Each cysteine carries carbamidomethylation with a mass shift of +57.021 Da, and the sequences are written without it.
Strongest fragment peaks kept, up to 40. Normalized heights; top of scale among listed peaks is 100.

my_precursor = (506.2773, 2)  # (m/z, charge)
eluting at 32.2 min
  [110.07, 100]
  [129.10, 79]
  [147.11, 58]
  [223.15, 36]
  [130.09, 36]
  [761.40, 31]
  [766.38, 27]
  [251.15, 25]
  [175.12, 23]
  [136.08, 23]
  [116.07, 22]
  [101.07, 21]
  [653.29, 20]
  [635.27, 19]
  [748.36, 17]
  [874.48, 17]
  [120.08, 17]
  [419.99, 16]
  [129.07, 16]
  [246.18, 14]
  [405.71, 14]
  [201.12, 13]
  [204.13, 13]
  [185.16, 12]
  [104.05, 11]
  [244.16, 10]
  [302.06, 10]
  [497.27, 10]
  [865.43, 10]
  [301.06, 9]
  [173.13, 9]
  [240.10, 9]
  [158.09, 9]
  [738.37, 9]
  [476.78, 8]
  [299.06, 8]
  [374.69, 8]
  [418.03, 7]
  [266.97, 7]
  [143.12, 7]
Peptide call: HLDDATLVK
Reliability: 99%
PTMs: none
Explained intensity: 63%
Cleavages seen: 5 of 8
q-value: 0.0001
Identified fragments:
  [110.07, 100] H immonium
  [129.10, 79] y1-18
  [147.11, 58] y1
  [223.15, 36] a2
  [130.09, 36] y1-17
  [761.40, 31] y7
  [766.38, 27] b7
  [251.15, 25] b2
  [175.12, 23] n/a
  [136.08, 23] n/a
  [116.07, 22] n/a
  [101.07, 21] n/a
  [653.29, 20] b6
  [635.27, 19] b6-18
  [748.36, 17] b7-18
  [874.48, 17] y8
  [120.08, 17] n/a
  [419.99, 16] n/a
  [129.07, 16] n/a
  [246.18, 14] y2
  [405.71, 14] n/a
  [201.12, 13] n/a
  [204.13, 13] n/a
  [185.16, 12] n/a
  [104.05, 11] n/a
  [244.16, 10] n/a
  [302.06, 10] n/a
  [497.27, 10] precursor-18^2+
  [865.43, 10] b8
  [301.06, 9] n/a
  [173.13, 9] n/a
  [240.10, 9] n/a
  [158.09, 9] n/a
  [738.37, 9] a7
  [476.78, 8] n/a
  [299.06, 8] n/a
  [374.69, 8] b7-18^2+
  [418.03, 7] n/a
  [266.97, 7] n/a
  [143.12, 7] n/a

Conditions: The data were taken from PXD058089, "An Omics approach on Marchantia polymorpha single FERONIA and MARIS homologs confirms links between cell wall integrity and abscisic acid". The sample under study is from Marchantia polymorpha. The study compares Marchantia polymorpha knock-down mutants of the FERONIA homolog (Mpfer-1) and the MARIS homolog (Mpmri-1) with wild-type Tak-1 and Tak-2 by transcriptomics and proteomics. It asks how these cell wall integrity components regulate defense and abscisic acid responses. Proteins were digested with trypsin. Instrument and fragmentation method: Q Exactive Plus, HCD.